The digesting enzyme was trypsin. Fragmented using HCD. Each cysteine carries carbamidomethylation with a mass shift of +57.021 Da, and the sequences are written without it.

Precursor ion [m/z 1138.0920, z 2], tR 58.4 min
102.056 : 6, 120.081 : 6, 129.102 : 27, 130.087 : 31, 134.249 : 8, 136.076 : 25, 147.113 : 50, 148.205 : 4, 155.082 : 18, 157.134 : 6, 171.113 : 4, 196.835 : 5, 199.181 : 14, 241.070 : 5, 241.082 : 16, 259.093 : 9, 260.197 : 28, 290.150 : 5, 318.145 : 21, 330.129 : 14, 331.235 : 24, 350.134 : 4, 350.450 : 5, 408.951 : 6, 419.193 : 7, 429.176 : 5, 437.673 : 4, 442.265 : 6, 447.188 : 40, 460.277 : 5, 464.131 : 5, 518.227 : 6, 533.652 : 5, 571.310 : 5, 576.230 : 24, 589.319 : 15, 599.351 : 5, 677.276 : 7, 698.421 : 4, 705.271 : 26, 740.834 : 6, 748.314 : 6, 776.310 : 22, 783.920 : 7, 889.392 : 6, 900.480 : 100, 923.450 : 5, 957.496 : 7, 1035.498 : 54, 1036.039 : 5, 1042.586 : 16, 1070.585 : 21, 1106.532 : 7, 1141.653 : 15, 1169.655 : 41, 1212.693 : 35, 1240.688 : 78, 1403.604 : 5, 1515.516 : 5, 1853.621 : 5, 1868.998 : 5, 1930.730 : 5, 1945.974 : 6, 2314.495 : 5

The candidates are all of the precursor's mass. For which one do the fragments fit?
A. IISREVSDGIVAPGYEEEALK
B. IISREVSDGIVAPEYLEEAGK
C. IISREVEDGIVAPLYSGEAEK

A, namely IISREVSDGIVAPGYEEEALK.

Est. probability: 99%
Peak annotations:
* 102.06 = imm E
* 129.10 = y1-H2O
* 130.09 = y1-NH3
* 136.08 = imm Y
* 147.11 = y1
* 155.08 = PG internal
* 171.11 = GI internal
* 199.18 = a2
* 241.08 = EE-H2O internal
* 259.09 = EE internal
* 260.20 = y2
* 318.15 = PGY internal
* 330.13 = EEA internal
* 331.24 = y3
* 350.13 = GYE internal
* 442.27 = y4-H2O
* 447.19 = PGYE internal
* 460.28 = y4
* 571.31 = y5-H2O
* 576.23 = PGYEE internal
* 589.32 = y5
* 599.35 = b5
* 698.42 = b6
* 705.27 = PGYEEE internal
* 900.48 = b8
* 957.50 = b9
* 1035.50 = y9
* 1042.59 = a10
* 1070.59 = b10
* 1106.53 = y10
* 1141.65 = a11
* 1169.66 = b11
* 1212.69 = a12
* 1240.69 = b12